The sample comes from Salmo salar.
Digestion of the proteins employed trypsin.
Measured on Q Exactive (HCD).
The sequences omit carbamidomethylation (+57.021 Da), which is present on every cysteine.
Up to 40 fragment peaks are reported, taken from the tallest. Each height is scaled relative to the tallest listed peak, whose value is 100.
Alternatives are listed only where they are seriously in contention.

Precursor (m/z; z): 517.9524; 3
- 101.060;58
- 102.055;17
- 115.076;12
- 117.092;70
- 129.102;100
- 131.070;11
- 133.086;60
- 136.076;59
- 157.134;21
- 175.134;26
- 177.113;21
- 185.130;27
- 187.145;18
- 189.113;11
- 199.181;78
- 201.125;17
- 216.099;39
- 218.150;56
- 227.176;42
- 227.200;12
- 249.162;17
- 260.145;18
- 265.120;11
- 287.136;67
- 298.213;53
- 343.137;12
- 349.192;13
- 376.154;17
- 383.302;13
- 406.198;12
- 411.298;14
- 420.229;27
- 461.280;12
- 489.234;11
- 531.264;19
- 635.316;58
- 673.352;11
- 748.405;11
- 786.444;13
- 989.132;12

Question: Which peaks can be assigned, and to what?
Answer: 218.150 [y2], 349.192 [y3], 420.229 [y4], 635.316 [y6], 748.405 [y7], 227.176 [b2], 298.213 [b3], 411.298 [b4], 201.125 [y2-NH3], 531.264 [y5-NH3], 786.444 [b7-H2O], 199.181 [a2], 383.302 [a4], 287.136 [internal SQA], 406.198 [internal LYE], 461.280 [internal LALY], 102.055 [E immonium], 136.076 [Y immonium]

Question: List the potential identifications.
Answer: LLALYETISQAMKA
Probability: 0.99

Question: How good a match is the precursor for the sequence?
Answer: Theory gives m/z 517.9532; the error is then -1.6 ppm.

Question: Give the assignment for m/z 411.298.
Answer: m/z: 411.298 | Ion: b4 | Description: the first 4 residues (LLAL), charge 1+

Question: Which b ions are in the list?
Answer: b2, b3 and b4.

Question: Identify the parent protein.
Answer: Apolipoprotein A-I isoform X1 (LOC100136573, A0A1S3NQ06), residues 249 to 262; the same sequence is also encoded elsewhere (other genes: 1).